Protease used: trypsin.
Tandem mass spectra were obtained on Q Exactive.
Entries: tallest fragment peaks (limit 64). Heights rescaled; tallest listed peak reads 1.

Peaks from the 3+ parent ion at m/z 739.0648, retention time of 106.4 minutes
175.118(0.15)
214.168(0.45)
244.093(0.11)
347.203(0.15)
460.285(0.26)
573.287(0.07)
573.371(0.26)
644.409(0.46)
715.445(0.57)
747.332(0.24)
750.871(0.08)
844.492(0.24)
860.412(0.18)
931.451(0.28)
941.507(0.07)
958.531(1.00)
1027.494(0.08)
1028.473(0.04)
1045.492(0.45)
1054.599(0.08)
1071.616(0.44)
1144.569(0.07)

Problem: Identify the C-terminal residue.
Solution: Arginine, i.e. R.

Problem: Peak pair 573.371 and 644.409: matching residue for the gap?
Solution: The separation is 71.038, consistent with alanine (A) at residue mass 71.037.

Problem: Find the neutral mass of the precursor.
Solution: Multiplying (m/z − 1.00728) by 3 gives a neutral mass of 2214.173 Da.

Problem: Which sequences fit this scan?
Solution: TPGFTGADLANVLNEAALLTAR, high

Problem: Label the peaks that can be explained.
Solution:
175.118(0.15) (y1)
214.168(0.45) (none)
244.093(0.11) (int. NE)
347.203(0.15) (y3)
460.285(0.26) (y4)
573.287(0.07) (none)
573.371(0.26) (y5)
644.409(0.46) (y6)
715.445(0.57) (y7)
747.332(0.24) (b8)
750.871(0.08) (none)
844.492(0.24) (y8)
860.412(0.18) (b9)
931.451(0.28) (b10)
941.507(0.07) (y9-NH3)
958.531(1.00) (y9)
1027.494(0.08) (none)
1028.473(0.04) (b11-NH3)
1045.492(0.45) (b11)
1054.599(0.08) (none)
1071.616(0.44) (y10)
1144.569(0.07) (b12)